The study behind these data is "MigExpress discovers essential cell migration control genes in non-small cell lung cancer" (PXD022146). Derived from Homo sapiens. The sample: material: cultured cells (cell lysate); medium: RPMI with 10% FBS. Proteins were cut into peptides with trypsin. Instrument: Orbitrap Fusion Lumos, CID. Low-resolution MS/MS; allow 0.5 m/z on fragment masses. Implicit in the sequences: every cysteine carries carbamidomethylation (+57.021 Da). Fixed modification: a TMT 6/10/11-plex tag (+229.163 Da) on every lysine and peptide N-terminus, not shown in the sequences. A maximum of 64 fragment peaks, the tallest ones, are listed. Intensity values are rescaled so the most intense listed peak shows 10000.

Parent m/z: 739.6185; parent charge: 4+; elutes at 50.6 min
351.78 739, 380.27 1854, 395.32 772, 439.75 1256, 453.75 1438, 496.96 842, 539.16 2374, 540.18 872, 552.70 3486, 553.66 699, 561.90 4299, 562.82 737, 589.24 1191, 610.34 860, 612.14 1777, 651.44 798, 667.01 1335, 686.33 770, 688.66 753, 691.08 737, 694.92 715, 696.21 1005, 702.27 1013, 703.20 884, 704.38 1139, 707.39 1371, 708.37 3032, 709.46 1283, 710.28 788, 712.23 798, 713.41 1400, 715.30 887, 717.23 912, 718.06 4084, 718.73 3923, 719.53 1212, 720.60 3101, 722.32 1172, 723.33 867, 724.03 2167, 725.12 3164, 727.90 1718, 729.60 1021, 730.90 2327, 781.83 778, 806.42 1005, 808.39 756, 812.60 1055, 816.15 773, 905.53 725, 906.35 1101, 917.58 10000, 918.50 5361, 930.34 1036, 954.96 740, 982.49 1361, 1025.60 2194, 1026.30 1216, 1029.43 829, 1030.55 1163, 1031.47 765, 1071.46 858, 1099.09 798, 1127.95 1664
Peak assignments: b5^2 (380.27); b3 (539.16); b3+i (540.18); b8^2 (561.90); y4 (589.24); b9^2 (610.34); y15^3 (612.14); b10^2 (667.01); y11^2 (688.66); y5 or b4 (702.27); b11-H2O^2 (708.37); b11^2 (717.23); b12-H2O^2 (781.83); y13^2 (812.60); b14-H2O^2 (905.53); b6 (906.35); y15^2 (917.58); y7 (930.34); b15-H2O^2 (954.96); y16^2 (982.49); y17^2 (1025.60); y8 (1029.43); b17^2 (1071.46); y18^2 (1099.09); y19^2 or b18^2 (1127.95)
Proposed peptide: DGHYGFSEPLTFCSVVDLINHYR
Confidence: near certain, 99%
Lower-ranked matches: none found
Modifications: only the fixed ones
Calculated monoisotopic mass: 2954.4224 Da
Precursor mass error: +7.6 ppm
Intensity explained: 43%
Cleavages seen: 13 of 22
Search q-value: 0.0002
Neutral mass: 2954.445 Da
Stretches of unproven order: D1-H3, Y4-G5, C13-V15, N20-R23